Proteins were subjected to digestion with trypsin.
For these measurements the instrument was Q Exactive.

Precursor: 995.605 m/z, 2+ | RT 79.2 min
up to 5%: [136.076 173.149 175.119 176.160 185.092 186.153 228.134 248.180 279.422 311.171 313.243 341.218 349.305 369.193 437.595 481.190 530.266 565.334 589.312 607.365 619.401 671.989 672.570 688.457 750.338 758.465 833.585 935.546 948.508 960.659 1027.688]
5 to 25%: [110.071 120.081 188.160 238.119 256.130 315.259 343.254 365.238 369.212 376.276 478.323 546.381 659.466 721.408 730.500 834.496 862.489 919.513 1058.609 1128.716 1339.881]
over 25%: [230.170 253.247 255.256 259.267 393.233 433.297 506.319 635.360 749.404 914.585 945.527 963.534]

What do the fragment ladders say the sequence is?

The neutral mass of the precursor (m/z 995.605, 2+) is 1989.195 Da.

From the C-terminus, the y series, with water plus one proton (19.018) as its origin:
y1 376.276: +357.258 = K(+229.16)
y2 433.297: +57.021 = G
y3 546.381: +113.084 = L/I
y4 659.466: +113.085 = L/I
y5 730.500: +71.034 = A
y7 914.585: +184.085 = possibly P + S
y9 1128.716: +214.131 = possibly L/I + T
Last y -> MH+ (whole peptide): 861.49 = an open gap

b ladder from the N-terminus, baseline proton = 1.007:
b1 393.233: +392.226 = Y with the terminal +229.16
b2 506.319: +113.086 = L/I
b3 635.360: +129.041 = E
b4 749.404: +114.044 = N
b5 862.489: +113.085 = L/I
b6 963.534: +101.045 = T

Joining the ladders at b 963.534 and y 914.585: 113.09 = L/I

These steps get as far as [TMT6plex]-YLENLTL[184.085]ALLGK[TMT6plex], leaving the gaps open. L stands for leucine or isoleucine, which have the same mass.

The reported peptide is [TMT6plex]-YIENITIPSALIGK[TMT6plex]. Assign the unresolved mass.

184.085 Da is PS, whose residues add up to 184.085.
The peptide's calculated mass is 1989.192 Da.

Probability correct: 0.99
Ion assignments: 376.28 = y(1); 433.30 = y(2); 546.38 = y(3); 659.47 = y(4); 730.50 = y(5); 914.59 = y(7); 1128.72 = y(9); 393.23 = b(1); 506.32 = b(2); 635.36 = b(3); 749.40 = b(4); 862.49 = b(5); 963.53 = b(6); 945.53 = b(6)-18; 1058.61 = b(7)-18; 365.24 = a(1); 478.32 = a(2); 607.37 = a(3); 721.41 = a(4); 834.50 = a(5); 935.55 = a(6); 185.09 = int(PS); 228.13 = int(NI); 238.12 = int(PSA-18); 256.13 = int(PSA); 369.21 = int(IPSA); 136.08 = immonium Y; 230.17 = cleaved tag